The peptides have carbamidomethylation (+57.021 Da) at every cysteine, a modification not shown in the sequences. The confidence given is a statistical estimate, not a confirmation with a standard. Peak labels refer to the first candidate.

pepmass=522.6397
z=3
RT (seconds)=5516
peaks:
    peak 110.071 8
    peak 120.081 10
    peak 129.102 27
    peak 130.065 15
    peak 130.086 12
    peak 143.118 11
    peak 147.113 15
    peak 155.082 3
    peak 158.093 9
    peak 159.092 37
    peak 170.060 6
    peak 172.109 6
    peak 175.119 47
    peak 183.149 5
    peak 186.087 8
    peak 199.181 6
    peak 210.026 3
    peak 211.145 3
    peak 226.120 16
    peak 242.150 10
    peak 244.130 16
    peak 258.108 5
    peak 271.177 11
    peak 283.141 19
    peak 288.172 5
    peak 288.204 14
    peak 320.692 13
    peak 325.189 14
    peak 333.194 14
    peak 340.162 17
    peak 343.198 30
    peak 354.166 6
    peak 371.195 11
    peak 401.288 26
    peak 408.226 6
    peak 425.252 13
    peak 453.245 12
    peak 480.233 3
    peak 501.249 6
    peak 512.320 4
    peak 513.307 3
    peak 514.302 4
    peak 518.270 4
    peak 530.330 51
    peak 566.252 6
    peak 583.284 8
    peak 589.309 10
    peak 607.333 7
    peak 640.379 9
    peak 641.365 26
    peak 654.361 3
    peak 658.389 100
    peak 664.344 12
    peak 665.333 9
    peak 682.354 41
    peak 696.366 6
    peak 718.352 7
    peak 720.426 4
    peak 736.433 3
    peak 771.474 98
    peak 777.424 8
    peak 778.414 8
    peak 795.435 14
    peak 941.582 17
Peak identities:
175.119 → y1
288.204 → y2
401.288 → y3
530.330 → y4
658.389 → y5
771.474 → y6
941.582 → y8
244.130 → b2
343.198 → b3
682.354 → b7
795.435 → b8
158.093 → y1-NH3
271.177 → y2-NH3
512.320 → y4-H2O
513.307 → y4-NH3
640.379 → y5-H2O
641.365 → y5-NH3
320.692 → y5-H2O^2
226.120 → b2-H2O
325.189 → b3-H2O
664.344 → b7-H2O
665.333 → b7-NH3
777.424 → b8-H2O
778.414 → b8-NH3
654.361 → a7
155.082 → internal PG
186.087 → internal GQ
242.150 → internal IQ
258.108 → internal QE
283.141 → internal PGQ
340.162 → internal PGQG
371.195 → internal IQE
453.245 → internal PGQGI
Possible sequences:
  DKVPGQGIIQEILR - 0.99
Formula: C69H120N20O21 | Calculated mass: 1564.8937 Da | Mass error: +2.3 ppm | Explained intensity: 71% | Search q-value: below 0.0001 | From protein: Rhoptry protein 4 (ROP4, Q5Y808) | Precursor neutral mass: 1564.897 Da | Stretches of unproven order: D1-K2, P4-Q6

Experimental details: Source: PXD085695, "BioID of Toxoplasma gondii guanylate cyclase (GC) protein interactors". The sample was obtained from Toxoplasma gondii RH. Experimental condition: strain: RH; material: tachyzoites (purified from human foreskin fibroblasts); treatment: biotin 160 µM; time: 18 h; medium: D10 medium on human foreskin fibroblasts; extract: streptavidin pull-down of biotinylated proteins, on-bead trypsin digest. enzyme=trypsin. The experiment used Q Exactive as its mass spectrometer.